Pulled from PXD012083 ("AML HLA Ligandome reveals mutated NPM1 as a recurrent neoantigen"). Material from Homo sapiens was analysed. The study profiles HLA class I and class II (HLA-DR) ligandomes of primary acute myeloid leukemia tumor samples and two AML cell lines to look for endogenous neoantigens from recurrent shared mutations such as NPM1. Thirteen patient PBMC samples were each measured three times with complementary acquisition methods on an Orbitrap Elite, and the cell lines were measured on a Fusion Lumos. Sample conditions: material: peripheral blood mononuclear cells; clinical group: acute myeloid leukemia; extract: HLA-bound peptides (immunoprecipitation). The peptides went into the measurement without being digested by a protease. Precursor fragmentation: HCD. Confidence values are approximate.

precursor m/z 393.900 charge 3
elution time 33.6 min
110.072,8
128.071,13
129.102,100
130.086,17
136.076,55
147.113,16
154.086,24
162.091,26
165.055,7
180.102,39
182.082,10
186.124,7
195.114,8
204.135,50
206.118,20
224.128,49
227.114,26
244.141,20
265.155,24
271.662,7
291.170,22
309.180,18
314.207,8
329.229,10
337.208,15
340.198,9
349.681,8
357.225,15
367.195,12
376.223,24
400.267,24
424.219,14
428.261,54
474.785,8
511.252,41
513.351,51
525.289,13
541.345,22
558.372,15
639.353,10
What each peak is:
147.113  y1+
204.135  y2+
367.195  y3+
424.219  y4+
511.252  y5+
639.353  y6+
244.141  b2+
357.225  b3+
428.261  b4+
541.345  b5+
129.102  y1-H2O+
130.086  y1-NH3+
186.124  y2-H2O+
227.114  b2-NH3+
340.198  b3-NH3+
329.229  a3+
400.267  a4+
513.351  a5+
136.076  Imm-Y
Peptide matches:
  SRIALKSGYGK | 0.99
PTMs: none
Elemental formula: C52H90N16O15
Protein's organism: Homo sapiens
Observed mass: 1178.678 Da
Order not fixed by the main ion series: S1-R2